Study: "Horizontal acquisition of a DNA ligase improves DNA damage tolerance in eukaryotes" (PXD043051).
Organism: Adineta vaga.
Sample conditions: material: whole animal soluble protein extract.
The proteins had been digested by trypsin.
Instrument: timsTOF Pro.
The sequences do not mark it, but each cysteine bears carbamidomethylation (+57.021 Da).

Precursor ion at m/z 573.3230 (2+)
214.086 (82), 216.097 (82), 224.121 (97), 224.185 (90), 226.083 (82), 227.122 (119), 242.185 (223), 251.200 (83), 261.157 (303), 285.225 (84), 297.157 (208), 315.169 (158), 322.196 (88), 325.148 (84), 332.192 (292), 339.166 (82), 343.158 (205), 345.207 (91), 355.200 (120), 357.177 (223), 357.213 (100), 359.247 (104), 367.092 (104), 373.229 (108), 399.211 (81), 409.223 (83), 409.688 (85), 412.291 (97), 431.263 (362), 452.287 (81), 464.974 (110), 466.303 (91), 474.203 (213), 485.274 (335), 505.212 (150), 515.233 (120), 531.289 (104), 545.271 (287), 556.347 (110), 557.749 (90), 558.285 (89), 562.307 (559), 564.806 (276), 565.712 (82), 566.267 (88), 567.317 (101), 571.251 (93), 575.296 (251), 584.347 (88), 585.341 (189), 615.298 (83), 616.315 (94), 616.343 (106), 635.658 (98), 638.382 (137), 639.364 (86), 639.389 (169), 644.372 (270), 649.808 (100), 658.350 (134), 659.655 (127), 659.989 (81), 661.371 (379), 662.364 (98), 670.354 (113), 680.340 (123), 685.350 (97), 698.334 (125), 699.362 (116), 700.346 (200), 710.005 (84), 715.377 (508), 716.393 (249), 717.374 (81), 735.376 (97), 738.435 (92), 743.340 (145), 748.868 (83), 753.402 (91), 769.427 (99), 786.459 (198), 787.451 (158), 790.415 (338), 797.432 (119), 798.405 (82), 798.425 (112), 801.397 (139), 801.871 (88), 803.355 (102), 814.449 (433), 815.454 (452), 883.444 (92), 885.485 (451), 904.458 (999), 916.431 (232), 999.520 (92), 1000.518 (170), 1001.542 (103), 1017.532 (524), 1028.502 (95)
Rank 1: KLNEVMVANK (0.99)
Share of listed intensity explained: 50%
Bonds covered: 9 of 9
Order not fixed by the main ion series: none
Interpreted peaks:
242.185,b2
261.157,y2
315.169,y3-NH3
332.192,y3
339.166,LNE-H2O internal
357.177,LNE internal
399.211,b7-NH3(2+)
431.263,y4
474.203,NEVM internal
485.274,b4
545.271,y5-NH3
556.347,a5
562.307,y5
564.806,p-NH3(2+)
567.317,b5-NH3
584.347,b5
661.371,y6
715.377,b6
786.459,a7
790.415,y7
797.432,b7-NH3
814.449,b7
815.454,b7 isotope
885.485,b8
904.458,y8
999.520,b9
1000.518,y9-NH3
1017.532,y9